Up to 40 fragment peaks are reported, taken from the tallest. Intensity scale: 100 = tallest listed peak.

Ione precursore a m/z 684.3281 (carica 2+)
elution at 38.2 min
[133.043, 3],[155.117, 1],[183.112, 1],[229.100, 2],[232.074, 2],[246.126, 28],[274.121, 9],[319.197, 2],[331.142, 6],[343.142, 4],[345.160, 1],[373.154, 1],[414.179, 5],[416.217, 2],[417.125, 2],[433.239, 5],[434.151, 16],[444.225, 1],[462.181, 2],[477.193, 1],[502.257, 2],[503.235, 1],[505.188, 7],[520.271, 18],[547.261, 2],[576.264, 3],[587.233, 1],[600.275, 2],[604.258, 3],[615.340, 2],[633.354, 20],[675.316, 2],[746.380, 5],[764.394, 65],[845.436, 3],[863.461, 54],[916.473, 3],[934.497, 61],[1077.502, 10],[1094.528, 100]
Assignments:
m/z 133.043: a1
m/z 232.074: C(+57.02)A internal
m/z 246.126: a2
m/z 274.121: b2
m/z 319.197: y3
m/z 331.142: C(+57.02)AV internal
m/z 345.160: LC(+57.02)A internal
m/z 416.217: y4-NH3
m/z 433.239: y4
m/z 434.151: b3
m/z 444.225: LC(+57.02)AV internal
m/z 462.181: C(+57.02)AVM internal
m/z 477.193: a4
m/z 502.257: y5-H2O
m/z 505.188: b4
m/z 520.271: y5
m/z 576.264: a5
m/z 604.258: b5
m/z 615.340: y6-H2O
m/z 633.354: y6
m/z 675.316: prec-H2O^2
m/z 746.380: y7-H2O
m/z 764.394: y7
m/z 863.461: y8
m/z 934.497: y9
m/z 1077.502: y10-NH3
m/z 1094.528: y10
First choice: C(+57.02)LC(+57.02)AVMLSNTAK (prob. 99%)
Modified residues: carbamidomethylation on C1 and carbamidomethylation on C3 | Molecular formula: C55H98N16O18S3 | Calculated mass: 1366.6407 Da | Residues whose order the peaks leave open: C1-L2, T10-K12

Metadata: Enzymatic digestion was performed using trypsin. Tandem mass spectra were obtained on Q Exactive.